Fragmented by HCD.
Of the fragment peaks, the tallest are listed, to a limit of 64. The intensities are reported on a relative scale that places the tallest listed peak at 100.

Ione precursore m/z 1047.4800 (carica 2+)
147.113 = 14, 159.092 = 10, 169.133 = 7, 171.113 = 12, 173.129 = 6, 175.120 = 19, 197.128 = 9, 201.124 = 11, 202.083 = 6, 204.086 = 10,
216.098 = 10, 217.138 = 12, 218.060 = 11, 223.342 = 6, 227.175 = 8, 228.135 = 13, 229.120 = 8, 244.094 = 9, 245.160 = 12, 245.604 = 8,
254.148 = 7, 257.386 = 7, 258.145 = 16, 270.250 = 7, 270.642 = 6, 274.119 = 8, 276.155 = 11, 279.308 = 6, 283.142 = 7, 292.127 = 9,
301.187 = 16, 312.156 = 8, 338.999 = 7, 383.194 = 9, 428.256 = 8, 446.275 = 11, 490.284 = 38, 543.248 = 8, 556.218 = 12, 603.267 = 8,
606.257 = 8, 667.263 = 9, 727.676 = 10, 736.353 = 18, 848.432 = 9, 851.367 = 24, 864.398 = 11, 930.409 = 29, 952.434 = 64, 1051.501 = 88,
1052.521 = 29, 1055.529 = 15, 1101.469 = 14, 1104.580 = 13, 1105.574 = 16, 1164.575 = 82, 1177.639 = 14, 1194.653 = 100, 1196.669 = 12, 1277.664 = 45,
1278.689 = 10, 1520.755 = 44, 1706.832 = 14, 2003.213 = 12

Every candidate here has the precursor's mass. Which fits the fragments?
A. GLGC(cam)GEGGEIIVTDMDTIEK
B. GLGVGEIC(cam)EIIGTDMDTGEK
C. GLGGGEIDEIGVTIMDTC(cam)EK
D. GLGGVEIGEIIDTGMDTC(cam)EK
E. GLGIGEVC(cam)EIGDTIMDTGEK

A: GLGC(cam)GEGGEIIVTDMDTIEK.

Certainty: 90%
Identified fragments: 147.113: y1, 171.113: b2, 173.129: int VT-CO, 201.124: int VT, 218.060: int GC(cam), 227.175: int II, 228.135: b3, 244.094: int GEG, 258.145: y2-H2O, 276.155: y2, 490.284: y4, 556.218: b6-H2O, 736.353: y6, 851.367: y7, 930.409: b10, 952.434: y8, 1051.501: y9, 1164.575: y10, 1277.664: y11, 1520.755: y14, 1706.832: y16